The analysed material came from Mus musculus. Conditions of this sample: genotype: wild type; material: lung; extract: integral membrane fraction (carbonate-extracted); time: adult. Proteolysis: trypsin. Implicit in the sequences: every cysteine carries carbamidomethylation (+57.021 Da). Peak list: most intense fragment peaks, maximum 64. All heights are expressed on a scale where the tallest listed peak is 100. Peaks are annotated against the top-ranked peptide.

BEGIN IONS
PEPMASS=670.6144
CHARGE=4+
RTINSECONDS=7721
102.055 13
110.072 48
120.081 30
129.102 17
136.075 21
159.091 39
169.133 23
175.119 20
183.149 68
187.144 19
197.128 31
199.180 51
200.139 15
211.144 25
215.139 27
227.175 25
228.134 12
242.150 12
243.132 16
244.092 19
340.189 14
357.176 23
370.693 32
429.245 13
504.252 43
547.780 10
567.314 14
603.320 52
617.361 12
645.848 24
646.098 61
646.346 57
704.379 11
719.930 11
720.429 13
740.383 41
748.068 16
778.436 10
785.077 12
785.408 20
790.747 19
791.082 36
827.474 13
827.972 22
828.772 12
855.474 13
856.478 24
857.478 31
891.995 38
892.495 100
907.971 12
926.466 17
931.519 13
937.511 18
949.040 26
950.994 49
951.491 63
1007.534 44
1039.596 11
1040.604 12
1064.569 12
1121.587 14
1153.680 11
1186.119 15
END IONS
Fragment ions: 175.119 -> y1; 504.252 -> y4; 603.320 -> y5; 740.383 -> y6; 370.693 -> y6^2+; 926.466 -> y7; 704.379 -> y12^2+; 950.994 -> y16^2+; 1007.534 -> y17^2+; 790.747 -> y20^3+; 645.848 -> y22^4+; 197.128 -> b2; 169.133 -> a2; 340.189 -> internal PIE; 357.176 -> internal IEN; 567.314 -> internal PIENI; 102.055 -> imm(E); 110.072 -> imm(H); 136.075 -> imm(Y); 159.091 -> imm(W); 646.098 -> y22^4+ isotope; 646.346 -> y22^4+ 2nd isotope; 791.082 -> y20^3+ isotope; 951.491 -> y16^2+ isotope
Candidate sequences:
1. VPIENIISSYRPGTLLWHVSNQR: 90%
Modifications: none | Calculated mass: 2678.4293 Da | Precursor error: -0.3 ppm | Intensity explained: 48% | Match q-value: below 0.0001 | Species: Mus musculus | Precursor neutral mass: 2678.428 Da